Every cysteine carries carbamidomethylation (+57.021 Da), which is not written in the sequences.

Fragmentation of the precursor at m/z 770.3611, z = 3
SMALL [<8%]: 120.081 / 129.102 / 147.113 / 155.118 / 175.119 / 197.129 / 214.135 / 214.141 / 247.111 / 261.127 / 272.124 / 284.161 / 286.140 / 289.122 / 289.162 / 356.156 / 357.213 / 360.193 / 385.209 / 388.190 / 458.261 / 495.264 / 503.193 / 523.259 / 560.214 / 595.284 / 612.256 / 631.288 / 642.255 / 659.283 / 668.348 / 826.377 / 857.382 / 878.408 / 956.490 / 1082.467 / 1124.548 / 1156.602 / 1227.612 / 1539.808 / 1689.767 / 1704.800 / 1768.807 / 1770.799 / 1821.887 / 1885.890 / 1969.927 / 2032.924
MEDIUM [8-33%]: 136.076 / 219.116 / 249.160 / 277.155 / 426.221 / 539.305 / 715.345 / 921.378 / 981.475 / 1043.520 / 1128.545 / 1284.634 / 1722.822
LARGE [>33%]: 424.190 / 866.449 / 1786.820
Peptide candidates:
1) YIM(+15.99)VPSGNM(+15.99)GVFDPTEIHNR, probability 0.99
Molecular formula: C100H153N27O32S2 | Precursor error: -0.1 ppm | Explained intensity: 78% | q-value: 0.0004 | Species: Homo sapiens | Neutral mass: 2308.061 Da
Peak annotations:
y1 +R: 175.119
y2 +N: 289.162
y3 +H: 426.221
y4 +I: 539.305
y5 +E: 668.348
y7 +PT: 866.449
y8 +D: 981.475
y9 +F: 1128.545
y10 +V: 1227.612
y11 +G: 1284.634
y15: 1689.767
y16 +P: 1786.820
y17 +V: 1885.890
y18 +M(+15.99): 2032.924
b2 +YI: 277.155
b3 +M(+15.99): 424.190
b4 +V: 523.259
b8: 878.408
b10 +M(+15.99)G: 1082.467
y16-CH4SO: 1722.822
y16-H2O: 1768.807
y17-CH4SO: 1821.887
b3-CH4SO: 360.193
a2: 249.160
a4: 495.264
int VP: 197.129
int M(+15.99)V-CO: 219.116
int M(+15.99)V: 247.111
int IM(+15.99): 261.127
int VPS: 284.161
int PSGN: 356.156
int PSGNM(+15.99): 503.193
int PSGNM(+15.99)G: 560.214
F immonium: 120.081
Y immonium: 136.076

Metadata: Source species: Homo sapiens. Conditions of this sample: strain: HEK293; material: cell lysate pull-down (bound fraction); extract: nanotrap immunoprecipitation. The proteins had been digested by trypsin. The mass spectrometer used for acquisition was Q Exactive HF. Fragment peaks have been charge-reduced to 1+ wherever their charge could be determined.